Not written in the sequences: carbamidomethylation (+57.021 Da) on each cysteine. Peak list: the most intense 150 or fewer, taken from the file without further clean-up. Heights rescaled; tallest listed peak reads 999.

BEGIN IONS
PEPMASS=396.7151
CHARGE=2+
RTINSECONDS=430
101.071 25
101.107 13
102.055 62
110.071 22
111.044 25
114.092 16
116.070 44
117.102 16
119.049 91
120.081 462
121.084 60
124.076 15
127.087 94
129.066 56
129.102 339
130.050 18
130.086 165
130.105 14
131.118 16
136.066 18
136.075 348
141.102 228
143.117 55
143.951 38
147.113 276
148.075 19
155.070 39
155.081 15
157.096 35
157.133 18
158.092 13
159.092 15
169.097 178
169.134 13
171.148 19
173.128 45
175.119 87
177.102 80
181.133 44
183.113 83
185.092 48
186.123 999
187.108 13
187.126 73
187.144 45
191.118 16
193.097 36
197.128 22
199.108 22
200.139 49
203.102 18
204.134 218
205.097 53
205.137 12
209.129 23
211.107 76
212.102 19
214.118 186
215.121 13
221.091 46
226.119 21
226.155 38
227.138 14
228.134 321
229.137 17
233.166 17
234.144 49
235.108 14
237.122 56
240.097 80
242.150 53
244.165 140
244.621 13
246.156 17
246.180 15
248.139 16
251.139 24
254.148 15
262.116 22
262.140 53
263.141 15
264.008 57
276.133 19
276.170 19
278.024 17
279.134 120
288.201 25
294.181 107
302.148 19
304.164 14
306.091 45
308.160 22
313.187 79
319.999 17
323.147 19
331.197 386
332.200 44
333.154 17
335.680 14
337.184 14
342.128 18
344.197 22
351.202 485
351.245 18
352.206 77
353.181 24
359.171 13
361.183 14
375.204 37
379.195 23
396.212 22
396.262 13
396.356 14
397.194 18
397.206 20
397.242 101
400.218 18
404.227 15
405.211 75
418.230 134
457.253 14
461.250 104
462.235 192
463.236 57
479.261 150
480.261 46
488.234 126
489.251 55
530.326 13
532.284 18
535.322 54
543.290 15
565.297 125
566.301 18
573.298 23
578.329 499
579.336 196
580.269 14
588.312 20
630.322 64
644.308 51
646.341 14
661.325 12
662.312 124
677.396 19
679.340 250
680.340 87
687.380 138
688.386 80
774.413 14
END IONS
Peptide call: INFSPSK [fairly high, 85%]; or LNFSPSK [very low, 15%]
Modifications: none | Chemical formula: C36H57N9O11 | Calculated monoisotopic mass: 791.4178 Da | Bonds covered: 6 of 6 | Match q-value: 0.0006 | Observed mass: 791.416 Da
Fragment ions, taking the likeliest candidate: 147.113 [y1] | 234.144 [y2] | 331.197 [y3] | 418.230 [y4] | 565.297 [y5] | 679.340 [y6] | 228.134 [b2] | 375.204 [b3] | 462.235 [b4] | 129.102 [y1-H2O] | 130.086 [y1-NH3] | 313.187 [y3-H2O] | 400.218 [y4-H2O] | 661.325 [y6-H2O] | 662.312 [y6-NH3] | 211.107 [b2-NH3] | 200.139 [a2] | 101.107 [imm(K)] | 120.081 [imm(F)] | 121.084 [imm(F) 13C] | 130.105 [y1-H2O 13C] | 229.137 [b2 13C] | 332.200 [y3 13C] | 463.236 [b4 13C] | 566.301 [y5 13C] | 680.340 [y6 13C]

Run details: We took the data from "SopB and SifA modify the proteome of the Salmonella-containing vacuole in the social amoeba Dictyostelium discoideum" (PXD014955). The study covers Dictyostelium discoideum and Salmonella enterica subsp. enterica serovar Typhimurium str. 14028S. Conditions of this sample: fraction: gel slice 2. For digestion, trypsin was used. The spectra come from Q Exactive, and fragmentation was by HCD.